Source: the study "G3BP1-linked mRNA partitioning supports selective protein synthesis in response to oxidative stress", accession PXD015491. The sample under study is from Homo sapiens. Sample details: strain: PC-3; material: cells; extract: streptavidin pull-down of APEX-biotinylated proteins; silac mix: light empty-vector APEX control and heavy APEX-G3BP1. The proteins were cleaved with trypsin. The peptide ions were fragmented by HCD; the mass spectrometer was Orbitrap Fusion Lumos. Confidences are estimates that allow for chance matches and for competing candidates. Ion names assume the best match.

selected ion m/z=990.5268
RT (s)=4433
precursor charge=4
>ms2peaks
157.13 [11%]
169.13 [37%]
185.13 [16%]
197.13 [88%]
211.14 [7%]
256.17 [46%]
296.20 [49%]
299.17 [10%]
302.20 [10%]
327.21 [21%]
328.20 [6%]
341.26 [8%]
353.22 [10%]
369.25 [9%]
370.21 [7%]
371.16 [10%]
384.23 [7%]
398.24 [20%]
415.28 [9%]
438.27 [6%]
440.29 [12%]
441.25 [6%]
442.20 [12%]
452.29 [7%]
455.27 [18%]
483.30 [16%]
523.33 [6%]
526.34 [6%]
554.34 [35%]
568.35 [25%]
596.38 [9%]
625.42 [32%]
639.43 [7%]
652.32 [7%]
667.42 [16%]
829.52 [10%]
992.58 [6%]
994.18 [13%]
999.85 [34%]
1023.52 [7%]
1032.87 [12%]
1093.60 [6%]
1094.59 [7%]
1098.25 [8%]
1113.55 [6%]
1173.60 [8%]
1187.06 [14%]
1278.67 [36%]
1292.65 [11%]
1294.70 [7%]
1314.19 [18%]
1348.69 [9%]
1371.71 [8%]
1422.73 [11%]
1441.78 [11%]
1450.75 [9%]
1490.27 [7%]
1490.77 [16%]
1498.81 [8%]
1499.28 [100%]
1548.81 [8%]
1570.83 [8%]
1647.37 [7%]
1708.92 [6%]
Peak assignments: y2 +FK[+8.0142] (302.20), y3 +I (415.28), y5 +PI (625.42), y7 +GF (829.52), y8 +Y (992.58), y11 +SNT (1294.70), y12 +F (1441.78), y13 +E (1570.83), y20²⁺ (1173.60), y22²⁺ +PI (1278.67), y23²⁺ +A (1314.19), y24²⁺ +D (1371.71), y26²⁺ +GT (1450.75), y27²⁺ +P (1499.28), y27³⁺ (999.85), y28²⁺ +V (1548.81), y28³⁺ (1032.87), y30³⁺ +PV (1098.25), b2 +AI (185.13), b3 +A (256.17), b4 +I (369.25), b5 +A (440.29), b7 +AG (568.35), b8 +V (667.42), y27-H2O²⁺ (1490.27), y27-NH3²⁺ (1490.77), a2 (157.13), a4 (341.26), a8 (639.43), int VPV (296.20), int AAGV (299.17), int AIAA (327.21), int GVPV (353.22), int PGTD (371.16), int PGTDA (442.20)
Putative peptide: AIAIAAGVPVVPGTDAPITSLHEAHEFSNTYGFPIIFK[+8.0142]
Chance of being right: 99%
Cleavages seen: 21 of 37
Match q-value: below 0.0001
Organism: Homo sapiens
Observed mass: 3958.078 Da